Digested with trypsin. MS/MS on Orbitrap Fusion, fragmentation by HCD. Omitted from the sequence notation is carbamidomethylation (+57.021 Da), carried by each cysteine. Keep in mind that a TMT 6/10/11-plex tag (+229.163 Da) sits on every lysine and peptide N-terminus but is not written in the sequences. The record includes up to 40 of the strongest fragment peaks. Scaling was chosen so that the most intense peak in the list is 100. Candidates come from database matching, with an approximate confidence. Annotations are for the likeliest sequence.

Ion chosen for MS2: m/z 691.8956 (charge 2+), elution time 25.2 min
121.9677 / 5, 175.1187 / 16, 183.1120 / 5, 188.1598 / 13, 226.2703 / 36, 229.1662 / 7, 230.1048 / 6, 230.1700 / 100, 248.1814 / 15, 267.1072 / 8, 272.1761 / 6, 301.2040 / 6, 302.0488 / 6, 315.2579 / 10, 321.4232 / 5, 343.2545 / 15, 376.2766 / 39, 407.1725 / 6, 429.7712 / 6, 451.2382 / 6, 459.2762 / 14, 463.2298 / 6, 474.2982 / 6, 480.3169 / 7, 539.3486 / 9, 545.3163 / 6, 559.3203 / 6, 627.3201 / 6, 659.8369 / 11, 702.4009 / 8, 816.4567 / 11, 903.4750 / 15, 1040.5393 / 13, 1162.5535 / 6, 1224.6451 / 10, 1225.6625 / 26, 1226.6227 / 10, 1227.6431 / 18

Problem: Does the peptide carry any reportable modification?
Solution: Modifications to report: none.

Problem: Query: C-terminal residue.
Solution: Lysine (K)

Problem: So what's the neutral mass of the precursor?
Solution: 1381.777 Da, from (m/z − 1.00728) × 2.

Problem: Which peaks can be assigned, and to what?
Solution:
- 376.2766: y1
- 539.3486: y2
- 702.4009: y3
- 816.4567: y4
- 903.4750: y5
- 1040.5393: y6
- 343.2545: b1
- 480.3169: b2
- 315.2579: a1
- 230.1700: whole tag

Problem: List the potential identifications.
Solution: LHSNYYK 0.99

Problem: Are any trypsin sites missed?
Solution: No, none.